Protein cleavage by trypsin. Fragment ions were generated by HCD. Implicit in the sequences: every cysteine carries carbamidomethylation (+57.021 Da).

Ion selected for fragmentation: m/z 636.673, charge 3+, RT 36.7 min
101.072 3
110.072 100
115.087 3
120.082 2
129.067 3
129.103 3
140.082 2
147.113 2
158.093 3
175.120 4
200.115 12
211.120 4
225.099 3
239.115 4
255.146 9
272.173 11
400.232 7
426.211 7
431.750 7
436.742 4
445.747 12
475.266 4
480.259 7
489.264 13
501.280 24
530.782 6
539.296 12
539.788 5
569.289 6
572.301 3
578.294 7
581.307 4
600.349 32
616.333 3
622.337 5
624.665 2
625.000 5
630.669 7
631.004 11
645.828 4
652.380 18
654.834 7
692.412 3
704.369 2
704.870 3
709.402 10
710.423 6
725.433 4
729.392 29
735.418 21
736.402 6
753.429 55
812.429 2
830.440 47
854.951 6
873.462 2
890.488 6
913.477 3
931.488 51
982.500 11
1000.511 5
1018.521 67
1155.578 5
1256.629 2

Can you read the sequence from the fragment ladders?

The precursor ion (m/z 636.673, charge 3+) has a neutral mass of 1906.997 Da.

y ladder (C-terminus first), start = water + proton (19.018):
y1 175.120: +156.102 = R
y2 272.173: +97.053 = P
y3 400.232: +128.059 = Q
y4 501.280: +101.048 = T
y5 600.349: +99.069 = V
y6 729.392: +129.043 = E
y7 830.440: +101.048 = T
y8 931.488: +101.048 = T
y9 1018.521: +87.033 = S
y10 1155.578: +137.057 = H
y11 1256.629: +101.051 = T
Step from the final y ion to the whole peptide (MH+): 651.38 = unidentified residues

b ions read from the N-terminal end; the starting point is a proton (1.007):
b(n) 200.115: +199.108 = a gap that may be A + Q (this step gives no order)
b(n) 426.211: +226.096 = a gap that may be E + P (this step gives no order)
b(n) 539.296: +113.085 = L/I
b(n) 652.380: +113.084 = L/I
b(n) 753.429: +101.049 = T
b(n) 890.488: +137.059 = H

Combined: <199.108><226.096>LLTHSTTEVTQPR. These steps give only the mass of each gap. Mass does not tell L from I, so L stands for either.

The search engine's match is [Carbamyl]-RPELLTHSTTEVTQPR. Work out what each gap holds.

199.108 = [Carbamyl]-R (calculated 199.107)
226.096 = PE (calculated 226.095)
The peptide's calculated mass is 1906.986 Da.

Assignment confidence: secure
Labelled peaks: 175.120 -> y1; 272.173 -> y2; 400.232 -> y3; 501.280 -> y4; 600.349 -> y5; 729.392 -> y6; 830.440 -> y7; 931.488 -> y8; 1018.521 -> y9; 1155.578 -> y10; 578.294 -> y10^2; 1256.629 -> y11; 854.951 -> y15^2; 200.115 -> b1; 426.211 -> b3; 539.296 -> b4; 652.380 -> b5; 753.429 -> b6; 890.488 -> b7; 445.747 -> b7^2; 489.264 -> b8^2; 539.788 -> b9^2; 654.834 -> b11^2; 704.369 -> b12^2; 158.093 -> y1-NH3; 255.146 -> y2-NH3; 812.429 -> y7-H2O; 913.477 -> y8-H2O; 1000.511 -> y9-H2O; 569.289 -> y10-H2O^2; 140.082 -> b2-H2O^2; 735.418 -> b6-H2O; 736.402 -> b6-NH3; 873.462 -> b7-NH3; 436.742 -> b7-H2O^2; 480.259 -> b8-H2O^2; 530.782 -> b9-H2O^2; 581.307 -> b10-H2O^2; 645.828 -> b11-H2O^2; 725.433 -> a6; 630.669 -> precursor-H2O^3; 211.120 -> internal TH-CO; 225.099 -> internal HS; 239.115 -> internal TH; 101.072 -> Imm-Q; 110.072 -> Imm-H; 631.004 -> precursor-H2O^3 13C; 704.870 -> b12^2 13C